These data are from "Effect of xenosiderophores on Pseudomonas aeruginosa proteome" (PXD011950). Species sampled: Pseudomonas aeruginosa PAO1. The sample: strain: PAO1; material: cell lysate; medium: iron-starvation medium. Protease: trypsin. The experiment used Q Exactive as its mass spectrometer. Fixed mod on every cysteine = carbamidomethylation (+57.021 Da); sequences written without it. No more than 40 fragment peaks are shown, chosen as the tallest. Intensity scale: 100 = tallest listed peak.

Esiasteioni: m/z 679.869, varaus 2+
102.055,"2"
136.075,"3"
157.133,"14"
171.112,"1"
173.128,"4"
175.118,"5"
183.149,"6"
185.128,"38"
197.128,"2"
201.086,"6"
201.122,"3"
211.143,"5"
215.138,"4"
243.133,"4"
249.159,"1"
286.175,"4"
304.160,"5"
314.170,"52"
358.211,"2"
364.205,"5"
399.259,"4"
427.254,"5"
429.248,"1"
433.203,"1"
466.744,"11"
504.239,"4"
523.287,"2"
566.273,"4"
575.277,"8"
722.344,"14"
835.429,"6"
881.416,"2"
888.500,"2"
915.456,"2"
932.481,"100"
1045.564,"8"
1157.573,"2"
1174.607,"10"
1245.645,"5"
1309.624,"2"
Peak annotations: 175.12: y1+; 304.16: y2+; 433.20: y3+; 504.24: y4+; 575.28: y5+; 722.34: y6+; 835.43: y7+; 932.48: y8+; 466.74: y8++; 1045.56: y9+; 523.29: y9++; 1174.61: y10+; 1245.65: y11+; 185.13: b2+; 314.17: b3+; 427.25: b4+; 915.46: y8-NH3+; 1157.57: y10-NH3+; 157.13: a2+; 286.18: a3+; 399.26: a4+; 183.15: int. LP-CO; 201.09: int. AE; 211.14: int. LP; 215.14: int. EL-CO; 243.13: int. EL; 358.21: int. PLF; 429.25: int. PLFA; 102.06: immonium E
Call: IAELPLFAAEER (99%)
Modifications: none; Elemental formula: C62H99N15O19; Calculated mass: 1357.7242 Da; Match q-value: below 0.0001; Neutral mass: 1357.723 Da; Stretches of unproven order: none